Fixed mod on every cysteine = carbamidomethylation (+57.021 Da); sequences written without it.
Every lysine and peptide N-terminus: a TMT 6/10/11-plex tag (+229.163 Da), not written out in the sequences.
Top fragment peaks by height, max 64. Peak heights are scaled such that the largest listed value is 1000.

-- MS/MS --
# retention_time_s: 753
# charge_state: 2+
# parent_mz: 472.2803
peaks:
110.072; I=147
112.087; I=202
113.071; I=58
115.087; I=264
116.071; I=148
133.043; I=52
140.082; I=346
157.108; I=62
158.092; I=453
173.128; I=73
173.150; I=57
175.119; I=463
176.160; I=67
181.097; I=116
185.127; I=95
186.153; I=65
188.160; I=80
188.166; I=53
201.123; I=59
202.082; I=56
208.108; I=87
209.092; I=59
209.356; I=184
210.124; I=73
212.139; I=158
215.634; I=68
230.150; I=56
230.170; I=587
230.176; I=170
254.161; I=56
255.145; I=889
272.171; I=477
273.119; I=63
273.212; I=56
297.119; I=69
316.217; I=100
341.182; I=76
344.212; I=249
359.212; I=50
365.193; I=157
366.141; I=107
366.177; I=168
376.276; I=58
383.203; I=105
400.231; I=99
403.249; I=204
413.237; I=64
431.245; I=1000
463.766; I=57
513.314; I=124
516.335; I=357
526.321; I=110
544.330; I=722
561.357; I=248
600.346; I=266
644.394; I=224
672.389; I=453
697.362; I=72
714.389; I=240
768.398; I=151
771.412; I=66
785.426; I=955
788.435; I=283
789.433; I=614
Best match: NSLAGPR (55%); NSALGPR (15%)
Measured neutral mass: 942.546 Da
Ion assignments, assuming the first:
ion	m/z
b2	431.245
y2-NH3	255.145
b3	544.330
intact tag	230.170
y2	272.171
y1	175.119
b5	672.389
y1-NH3	158.092
a3	516.335
y6	600.346
b1	344.212
a5	644.394
a2	403.249
immonium R-NH3	112.087
y5	513.314
b3-H2O	526.321
y4-NH3	383.203
a1	316.217
y4	400.231
int. LA	185.127
int. SL-CO	173.128
b2-H2O	413.237
y1-H2O	157.108
int. SL	201.123
precursor-NH3 2+	463.766
y2-H2O	254.161

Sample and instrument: The sample originates from Homo sapiens. The proteins had been digested by trypsin. Spectra were recorded on Q Exactive HF using HCD fragmentation.